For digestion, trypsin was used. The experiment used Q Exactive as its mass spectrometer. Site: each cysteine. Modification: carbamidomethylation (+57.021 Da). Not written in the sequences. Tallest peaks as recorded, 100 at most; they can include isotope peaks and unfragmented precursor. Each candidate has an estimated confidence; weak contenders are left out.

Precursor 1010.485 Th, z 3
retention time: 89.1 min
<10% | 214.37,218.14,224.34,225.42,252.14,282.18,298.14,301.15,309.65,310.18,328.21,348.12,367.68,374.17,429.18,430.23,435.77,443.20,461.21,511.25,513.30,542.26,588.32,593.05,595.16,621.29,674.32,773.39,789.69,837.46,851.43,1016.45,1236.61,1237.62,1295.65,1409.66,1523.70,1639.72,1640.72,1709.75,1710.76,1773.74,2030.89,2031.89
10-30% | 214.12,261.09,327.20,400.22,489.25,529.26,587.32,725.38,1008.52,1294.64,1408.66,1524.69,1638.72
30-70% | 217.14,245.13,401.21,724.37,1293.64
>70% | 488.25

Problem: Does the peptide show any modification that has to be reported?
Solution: Nope.

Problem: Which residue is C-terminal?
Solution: That is arginine (R).

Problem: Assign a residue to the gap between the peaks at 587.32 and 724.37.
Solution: The interval measures 137.05 and matches histidine (H), residue mass 137.06.

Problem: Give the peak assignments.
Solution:
| m/z | ion |
|---|---|
| 401.21 | y3+ +PER |
| 488.25 | y4+ +S |
| 587.32 | y5+ +V |
| 724.37 | y6+ +H |
| 837.46 | y7+ +I |
| 1008.52 | y9+ +GN |
| 1236.61 | y11+ +PM |
| 1293.64 | y12+ +G |
| 1408.66 | y13+ +D |
| 1523.70 | y14+ +D |
| 1638.72 | y15+ +D |
| 1709.75 | y16+ +A |
| 2030.89 | y19+ +GTY |
| 245.13 | b2+ +IM |
| 374.17 | b3+ +E |
| 461.21 | b4+ +S |
| 674.32 | b6+ +VN |
| 773.39 | b7+ +V |
| 443.20 | b4-H2O+ |
| 542.26 | b5-H2O+ |
| 217.14 | a2+ |
| 214.12 | int. VN |
| 261.09 | int. ME |
| 301.15 | int. SVN |
| 327.20 | int. NVI |
| 348.12 | int. MES |
| 400.22 | int. SVNV |
| 218.14 | a2+ isotope |
| 328.21 | int. NVI isotope |
| 489.25 | y4+ isotope |
| 588.32 | y5+ isotope |
| 725.38 | y6+ isotope |
| 1237.62 | y11+ isotope |
| 1294.64 | y12+ isotope |
| 1295.65 | y12+ 2nd isotope |
| 1409.66 | y13+ isotope |
| 1524.69 | y14+ isotope |
| 1639.72 | y15+ isotope |
| 1640.72 | y15+ 2nd isotope |
| 1710.76 | y16+ isotope |
| 2031.89 | y19+ isotope |

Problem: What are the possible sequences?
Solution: IMESVNVIIGTYADDDGPMGNIHVSPER
Assignment confidence: 99%

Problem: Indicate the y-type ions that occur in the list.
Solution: y3, y4, y5, y6, y7, y9, y11, y12, y13, y14, y15, y16 and y19.

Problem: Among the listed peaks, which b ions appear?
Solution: b2, b3, b4, b6 and b7.